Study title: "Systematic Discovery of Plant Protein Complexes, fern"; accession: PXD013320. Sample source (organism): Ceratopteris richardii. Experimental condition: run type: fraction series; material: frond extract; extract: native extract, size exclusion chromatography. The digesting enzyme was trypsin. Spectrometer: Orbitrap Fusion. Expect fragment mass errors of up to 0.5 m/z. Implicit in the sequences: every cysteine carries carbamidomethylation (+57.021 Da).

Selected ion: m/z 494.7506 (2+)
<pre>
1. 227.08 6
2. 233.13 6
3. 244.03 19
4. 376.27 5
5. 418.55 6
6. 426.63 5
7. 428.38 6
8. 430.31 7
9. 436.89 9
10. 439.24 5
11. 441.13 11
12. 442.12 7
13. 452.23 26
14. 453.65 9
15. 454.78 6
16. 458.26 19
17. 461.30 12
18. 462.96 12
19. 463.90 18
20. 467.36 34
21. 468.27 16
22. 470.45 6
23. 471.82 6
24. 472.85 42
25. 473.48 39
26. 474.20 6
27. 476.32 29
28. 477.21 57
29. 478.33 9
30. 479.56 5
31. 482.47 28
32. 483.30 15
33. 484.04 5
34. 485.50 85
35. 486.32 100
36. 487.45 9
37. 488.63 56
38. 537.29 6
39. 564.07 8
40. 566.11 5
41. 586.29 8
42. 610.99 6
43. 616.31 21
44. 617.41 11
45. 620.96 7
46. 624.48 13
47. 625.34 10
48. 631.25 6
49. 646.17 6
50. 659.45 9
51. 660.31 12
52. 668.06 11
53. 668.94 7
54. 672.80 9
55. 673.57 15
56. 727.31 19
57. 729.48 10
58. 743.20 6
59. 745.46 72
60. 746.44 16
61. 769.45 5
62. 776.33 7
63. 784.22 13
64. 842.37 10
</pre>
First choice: DQEDAAIVK
Confidence in the match: 0.99
Molecular formula: C41H69N11O17
Precursor mass error: -0.6 ppm
Explained intensity: 24%
Backbone bonds with an ion: 5 of 8
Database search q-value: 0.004
Organism: Ceratopteris richardii
Stretches of unproven order: D1-Q2, D4-A5, A6-I7
Matched peaks:
- 430.31: y4
- 616.31: y6
- 745.46: y7
- 244.03: b2
- 743.20: b7
- 842.37: b8
- 727.31: y7-H2O
- 227.08: b2-NH3
- 485.50: precursor-H2O^2+
- 746.44: y7 iso1